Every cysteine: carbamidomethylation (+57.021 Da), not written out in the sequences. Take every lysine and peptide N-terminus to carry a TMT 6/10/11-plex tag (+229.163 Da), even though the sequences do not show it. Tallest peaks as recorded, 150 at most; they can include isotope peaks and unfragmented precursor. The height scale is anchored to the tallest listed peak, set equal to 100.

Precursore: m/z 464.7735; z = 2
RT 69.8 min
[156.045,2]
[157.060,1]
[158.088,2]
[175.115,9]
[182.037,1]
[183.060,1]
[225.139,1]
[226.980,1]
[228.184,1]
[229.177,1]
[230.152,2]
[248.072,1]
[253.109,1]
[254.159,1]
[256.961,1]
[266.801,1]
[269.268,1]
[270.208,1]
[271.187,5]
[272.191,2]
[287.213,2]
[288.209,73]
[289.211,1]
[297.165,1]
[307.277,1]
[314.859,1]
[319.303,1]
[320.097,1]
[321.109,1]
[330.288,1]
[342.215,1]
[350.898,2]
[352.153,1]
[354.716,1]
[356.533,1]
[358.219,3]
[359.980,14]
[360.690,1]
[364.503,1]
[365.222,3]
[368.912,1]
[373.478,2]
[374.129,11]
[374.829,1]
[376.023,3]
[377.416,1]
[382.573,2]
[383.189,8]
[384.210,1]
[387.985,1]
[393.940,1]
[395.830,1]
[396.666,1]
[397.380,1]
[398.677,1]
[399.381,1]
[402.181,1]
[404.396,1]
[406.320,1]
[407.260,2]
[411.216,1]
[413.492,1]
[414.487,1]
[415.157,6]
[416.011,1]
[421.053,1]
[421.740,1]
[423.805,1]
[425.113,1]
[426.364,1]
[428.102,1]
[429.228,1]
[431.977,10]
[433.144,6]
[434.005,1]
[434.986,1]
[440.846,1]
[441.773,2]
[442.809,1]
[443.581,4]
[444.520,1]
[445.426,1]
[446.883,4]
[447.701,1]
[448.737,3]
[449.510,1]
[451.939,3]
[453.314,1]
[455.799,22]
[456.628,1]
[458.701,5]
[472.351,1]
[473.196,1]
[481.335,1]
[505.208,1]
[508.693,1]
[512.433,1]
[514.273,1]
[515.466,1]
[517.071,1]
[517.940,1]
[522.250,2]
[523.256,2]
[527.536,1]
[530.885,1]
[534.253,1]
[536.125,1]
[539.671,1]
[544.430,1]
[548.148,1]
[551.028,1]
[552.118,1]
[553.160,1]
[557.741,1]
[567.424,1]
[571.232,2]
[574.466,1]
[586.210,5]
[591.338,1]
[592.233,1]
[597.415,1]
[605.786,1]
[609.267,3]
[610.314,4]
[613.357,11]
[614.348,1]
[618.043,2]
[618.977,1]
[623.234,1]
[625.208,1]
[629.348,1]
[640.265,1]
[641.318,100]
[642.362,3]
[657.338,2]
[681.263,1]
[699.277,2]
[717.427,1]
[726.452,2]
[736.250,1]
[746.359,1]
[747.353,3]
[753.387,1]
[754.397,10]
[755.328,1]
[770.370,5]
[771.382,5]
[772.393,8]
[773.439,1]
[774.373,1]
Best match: GAGPEIR
Confidence: confident
Competing matches: none
Formula: C37[13C]4H70N11[15N]O12
Calculated mass: 927.5341 Da
Intensity explained: 22%
Bond coverage: 4 of 6
Protein match: CYFIP related Rac1 interactor A (Cyria, A6HAQ2)
Residues: 57-63
Protein's organism: Rattus norvegicus
Order not fixed by the main ion series: G3-E5
What each peak is: 288.209: y2, 175.115: y1, 271.187: y2-17, 642.362: y6, 358.219: b2, 158.088: y1-17, 272.191: y2-17 isotope, 289.211: y2 isotope

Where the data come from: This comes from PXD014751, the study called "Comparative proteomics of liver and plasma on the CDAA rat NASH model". Organism: Rattus norvegicus. Enzymatic digestion was performed using trypsin. Mass spectrometer: Orbitrap Fusion Lumos. Fragmentation method: CID.